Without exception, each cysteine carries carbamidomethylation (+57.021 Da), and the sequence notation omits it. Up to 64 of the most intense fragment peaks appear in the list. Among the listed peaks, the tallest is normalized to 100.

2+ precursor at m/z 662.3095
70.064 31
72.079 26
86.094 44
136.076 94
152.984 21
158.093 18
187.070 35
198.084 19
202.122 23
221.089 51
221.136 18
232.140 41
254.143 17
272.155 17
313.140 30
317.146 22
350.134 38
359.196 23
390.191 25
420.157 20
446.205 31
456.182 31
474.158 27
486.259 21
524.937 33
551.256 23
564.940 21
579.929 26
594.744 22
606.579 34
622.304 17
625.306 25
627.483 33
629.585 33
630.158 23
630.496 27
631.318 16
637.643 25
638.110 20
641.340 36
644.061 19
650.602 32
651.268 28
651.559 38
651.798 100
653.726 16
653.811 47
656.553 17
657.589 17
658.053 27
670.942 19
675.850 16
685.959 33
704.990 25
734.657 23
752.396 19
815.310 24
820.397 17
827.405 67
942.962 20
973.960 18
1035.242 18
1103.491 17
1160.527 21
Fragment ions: 232.140 y(2) +GR; 641.340 y(5) +FYV; 827.405 y(7) +GE; 1160.527 y(10) +GEF; 221.089 b(2) +YG; 350.134 b(3) +E; 158.093 y(1)-NH3; 72.079 immonium V; 136.076 immonium Y
Interpretation: YGEFGEFYVGR, very high
Modifications: none
Formula: C63H82N14O18
Error: +8.5 ppm
Bonds covered: 6 of 10
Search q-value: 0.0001
Taxon: Haloferax mediterranei
Observed mass: 1322.604 Da
Order not fixed by the main ion series: G5-E6, F7-V9, G10-R11

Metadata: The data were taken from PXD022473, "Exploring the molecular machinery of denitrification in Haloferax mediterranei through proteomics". Sample origin: Haloferax mediterranei ATCC 33500. The protease used was trypsin. Spectra were acquired by CID fragmentation.